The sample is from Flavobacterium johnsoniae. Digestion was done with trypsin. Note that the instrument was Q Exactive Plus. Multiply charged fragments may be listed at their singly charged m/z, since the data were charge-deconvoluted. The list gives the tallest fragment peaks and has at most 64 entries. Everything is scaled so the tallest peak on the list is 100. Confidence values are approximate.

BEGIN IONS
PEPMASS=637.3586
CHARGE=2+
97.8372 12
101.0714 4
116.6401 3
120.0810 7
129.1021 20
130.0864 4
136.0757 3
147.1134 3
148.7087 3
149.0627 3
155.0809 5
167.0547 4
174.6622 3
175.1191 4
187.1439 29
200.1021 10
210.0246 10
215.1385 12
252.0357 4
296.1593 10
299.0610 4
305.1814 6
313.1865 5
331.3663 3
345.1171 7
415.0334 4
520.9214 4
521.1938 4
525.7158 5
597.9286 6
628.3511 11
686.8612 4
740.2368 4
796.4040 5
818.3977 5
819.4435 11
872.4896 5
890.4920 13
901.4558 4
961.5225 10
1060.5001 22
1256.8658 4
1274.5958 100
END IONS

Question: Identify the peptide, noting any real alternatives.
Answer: QALAASINTVSAK (confidence 0.99)

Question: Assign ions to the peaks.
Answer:
101.07: a(1)
129.10: y(1)-H2O
130.09: y(1)-NH3
147.11: y(1)
200.10: b(2)
296.16: b(3)-NH3
305.18: y(3)
313.19: b(3)
628.35: parent-H2O(2+)
872.49: y(9)-H2O
890.49: y(9)
961.52: y(10)

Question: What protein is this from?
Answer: Penicillin-binding protein 1A (mrcA, Q8KRN9), residues 520 to 532.

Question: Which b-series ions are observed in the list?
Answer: b2 and b3.